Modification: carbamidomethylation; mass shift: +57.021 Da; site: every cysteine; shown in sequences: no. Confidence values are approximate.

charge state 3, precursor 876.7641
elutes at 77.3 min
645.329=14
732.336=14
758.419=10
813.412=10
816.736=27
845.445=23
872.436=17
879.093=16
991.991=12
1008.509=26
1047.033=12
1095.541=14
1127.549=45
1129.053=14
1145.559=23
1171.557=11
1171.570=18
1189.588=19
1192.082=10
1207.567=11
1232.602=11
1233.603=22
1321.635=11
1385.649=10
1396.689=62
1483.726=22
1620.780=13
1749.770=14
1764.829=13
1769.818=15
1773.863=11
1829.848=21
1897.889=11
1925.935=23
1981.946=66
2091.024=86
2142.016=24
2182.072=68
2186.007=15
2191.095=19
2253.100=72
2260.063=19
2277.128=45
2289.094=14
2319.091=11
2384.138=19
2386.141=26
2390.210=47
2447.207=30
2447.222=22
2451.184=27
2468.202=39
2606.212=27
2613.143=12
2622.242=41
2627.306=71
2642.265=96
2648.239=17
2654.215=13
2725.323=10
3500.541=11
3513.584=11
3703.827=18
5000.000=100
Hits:
1. VHEIYNEFLSPGAYYSINIDQR | 90%
Mods: none; Mass error: +1.8 ppm; Explained intensity: 17%; Cleavages seen: 8 of 21; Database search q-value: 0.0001; Precursor neutral mass: 2627.270 Da
Fragment matches:
  645.329 y5
  758.419 y6
  845.445 y7
  1008.509 y8
  1171.570 y9
  1396.689 y12
  1483.726 y13
  872.436 y15++
  1145.559 b9
  1232.602 b10
  1620.780 b14
  1127.549 b9-H2O

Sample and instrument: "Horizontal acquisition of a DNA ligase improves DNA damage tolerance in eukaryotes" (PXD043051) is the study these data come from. Sample organism: Adineta vaga. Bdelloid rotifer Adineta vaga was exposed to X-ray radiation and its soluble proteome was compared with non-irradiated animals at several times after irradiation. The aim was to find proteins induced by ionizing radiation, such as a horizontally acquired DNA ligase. Recorded for this sample: material: whole animal soluble protein extract. Digestion: trypsin. Analysis was carried out on timsTOF Pro.